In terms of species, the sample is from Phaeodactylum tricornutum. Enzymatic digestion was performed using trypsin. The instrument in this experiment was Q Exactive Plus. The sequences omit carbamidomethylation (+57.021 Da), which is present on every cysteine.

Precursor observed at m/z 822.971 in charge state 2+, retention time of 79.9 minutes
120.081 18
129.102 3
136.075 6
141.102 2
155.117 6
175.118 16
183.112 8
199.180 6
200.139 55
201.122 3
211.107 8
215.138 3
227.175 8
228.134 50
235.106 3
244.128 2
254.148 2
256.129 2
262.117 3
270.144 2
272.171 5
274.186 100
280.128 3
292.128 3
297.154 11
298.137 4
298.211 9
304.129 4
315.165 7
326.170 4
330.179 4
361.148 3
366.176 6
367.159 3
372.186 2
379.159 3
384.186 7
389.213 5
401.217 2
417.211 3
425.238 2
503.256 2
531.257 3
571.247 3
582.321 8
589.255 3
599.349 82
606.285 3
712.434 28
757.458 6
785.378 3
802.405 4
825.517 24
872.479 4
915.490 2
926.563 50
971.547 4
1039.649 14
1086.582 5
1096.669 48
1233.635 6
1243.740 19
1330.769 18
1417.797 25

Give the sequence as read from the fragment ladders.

For the precursor at m/z 822.971 in charge state 2+, the neutral mass is 1643.927 Da.

The y ions, taken from the C-terminus, build up from water plus a proton (19.018):
y1 175.118: +156.100 = R
y2 274.186: +99.068 = V
y3 389.213: +115.027 = D
y5 599.349: +210.136 = maybe L/I + P; order not shown
y6 712.434: +113.085 = L/I
y7 825.517: +113.083 = L/I
y8 926.563: +101.046 = T
y9 1039.649: +113.086 = L/I
y10 1096.669: +57.020 = G
y11 1243.740: +147.071 = F
y12 1330.769: +87.029 = S
y13 1417.797: +87.028 = S
How far from the last y ion to MH+? 227.14 = maybe A + R, or L/I + N, or Q + V; order not shown

From the N-terminus, the b series, with one proton (1.007) as its origin:
b2 228.134: +227.127 = maybe A + R, or L/I + N, or Q + V; order not shown
b3 315.165: +87.031 = S
b? 606.285: +291.120 = maybe Q + Y; order not shown

Sequence with mass gaps: <gap 227.127>SSFGLTLL<gap 210.136>DVR. Each L may be isoleucine.

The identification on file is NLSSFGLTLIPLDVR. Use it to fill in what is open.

- NL: calculated 227.127, observed 227.127
- PL: calculated 210.137, observed 210.136
Whole peptide: calculated 1643.925 Da, measured 1643.927.

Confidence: confident
What each peak is:
120.081 → F immonium
175.118 → y1
183.112 → int(LS-H2O)
199.180 → int(LI-CO)
200.139 → a2
201.122 → int(LS)
211.107 → b2-NH3
215.138 → int(LT)
227.175 → int(LI)
228.134 → b2
235.106 → int(SF)
274.186 → y2
292.128 → int(SFG)
297.154 → b3-H2O
298.137 → b3-NH3
315.165 → b3
326.170 → int(PLD)
372.186 → y3-NH3
379.159 → int(SSFG)
384.186 → b4-H2O
389.213 → y3
425.238 → int(PLDV)
531.257 → b5-H2O
582.321 → y5-NH3
589.255 → b6-NH3
599.349 → y5
606.285 → b6
712.434 → y6
802.405 → b8-H2O
825.517 → y7
915.490 → b9-H2O
926.563 → y8
1039.649 → y9
1096.669 → y10
1243.740 → y11
1330.769 → y12
1417.797 → y13